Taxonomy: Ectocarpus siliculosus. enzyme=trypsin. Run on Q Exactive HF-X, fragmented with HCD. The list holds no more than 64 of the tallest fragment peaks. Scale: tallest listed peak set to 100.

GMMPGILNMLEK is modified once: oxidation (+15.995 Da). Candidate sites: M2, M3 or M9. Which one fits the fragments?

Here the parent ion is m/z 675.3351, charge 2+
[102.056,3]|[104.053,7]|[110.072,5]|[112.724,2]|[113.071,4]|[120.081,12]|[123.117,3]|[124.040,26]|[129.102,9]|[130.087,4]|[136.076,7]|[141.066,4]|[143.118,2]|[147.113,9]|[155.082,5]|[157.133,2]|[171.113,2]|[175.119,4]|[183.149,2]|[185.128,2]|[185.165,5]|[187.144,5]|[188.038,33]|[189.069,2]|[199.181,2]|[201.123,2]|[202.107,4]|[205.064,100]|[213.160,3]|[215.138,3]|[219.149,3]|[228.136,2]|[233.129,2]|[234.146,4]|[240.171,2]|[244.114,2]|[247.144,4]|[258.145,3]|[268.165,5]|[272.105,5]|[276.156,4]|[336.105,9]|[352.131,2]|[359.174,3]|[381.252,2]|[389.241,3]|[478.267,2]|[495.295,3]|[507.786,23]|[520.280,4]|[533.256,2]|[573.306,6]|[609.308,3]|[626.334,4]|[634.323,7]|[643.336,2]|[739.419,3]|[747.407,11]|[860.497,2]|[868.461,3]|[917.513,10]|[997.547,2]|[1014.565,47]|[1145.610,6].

b_2+ at 205.064, y_10++ at 573.306 and y_10+ at 1145.610 can be matched with the modification on M2, but not with it on M3. ion(s): b_2+ at 205.064, y_9++ at 507.786 and y_9+ at 1014.565 | fits: M2 | does not fit: M9. Site assignment: M2 (GM(+15.99)MPGILNMLEK).

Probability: 0.99
Assigned peaks: b_2+ = 205.064 | y_9+ = 1014.565 | y_9++ = 507.786 | y_6+ = 747.407 | y_8+ = 917.513 | b_3+ = 336.105 | y_1-H2O+ = 129.102 | y_1+ = 147.113 | y_5+ = 634.323 | Imm-M = 104.053 | y_10+ = 1145.610 | y_10++ = 573.306 | internal PGI = 268.165 | internal PG = 155.082 | b_3-CH4SO+ = 272.105 | y_1-NH3+ = 130.087 | internal PGILNM = 626.334 | b_2-CH4SO+ = 141.066 | y_4+ = 520.280 | y_2+ = 276.156 | y_2-H2O+ = 258.145 | internal LNM = 359.174 | y_3+ = 389.241 | Imm-E = 102.056 | internal PGILN = 495.295 | y_7+ = 860.497 | internal PGIL = 381.252 | parent-CH4SO++ = 643.336 | y_9-NH3+ = 997.547 | internal GI-CO = 143.118 | internal GI = 171.113 | internal LN = 228.136